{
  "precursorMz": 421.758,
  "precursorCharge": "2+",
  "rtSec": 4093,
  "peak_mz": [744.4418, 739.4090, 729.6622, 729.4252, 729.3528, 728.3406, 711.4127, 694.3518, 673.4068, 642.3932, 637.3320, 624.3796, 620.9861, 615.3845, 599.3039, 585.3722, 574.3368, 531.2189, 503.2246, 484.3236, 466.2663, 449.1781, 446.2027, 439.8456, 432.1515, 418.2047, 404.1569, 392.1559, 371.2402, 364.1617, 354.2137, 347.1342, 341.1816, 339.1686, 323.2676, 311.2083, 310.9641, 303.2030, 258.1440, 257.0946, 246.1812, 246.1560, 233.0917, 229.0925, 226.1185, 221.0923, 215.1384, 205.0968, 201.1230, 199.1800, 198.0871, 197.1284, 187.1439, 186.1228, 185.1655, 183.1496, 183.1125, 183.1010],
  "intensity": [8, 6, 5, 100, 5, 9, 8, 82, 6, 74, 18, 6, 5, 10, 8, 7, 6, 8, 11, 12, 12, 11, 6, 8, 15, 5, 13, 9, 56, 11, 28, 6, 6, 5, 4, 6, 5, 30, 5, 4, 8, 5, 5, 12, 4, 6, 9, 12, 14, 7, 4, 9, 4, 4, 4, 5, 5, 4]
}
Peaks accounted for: y7 at 729.4252, y6 at 642.3932, y3 at 371.2402, y3-NH3 at 354.2137, b2 at 201.1230, y4 at 484.3236, internal PV at 197.1284, internal TI at 215.1384, y7-H2O at 711.4127, y5 at 585.3722, y6-H2O at 624.3796, b4-H2O at 341.1816, b2-H2O at 183.1125, b3 at 258.1440, internal TI-CO at 187.1439
Interpretation: LSGTIPVR (confidence 99%)
Molecular formula: C37H67N11O11
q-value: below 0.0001
Observed mass: 841.501 Da
Residues whose order the peaks leave open: P6-R8

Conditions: Sample from Chlorobaculum tepidum TLS. enzyme=trypsin. Which fragmentation method? HCD.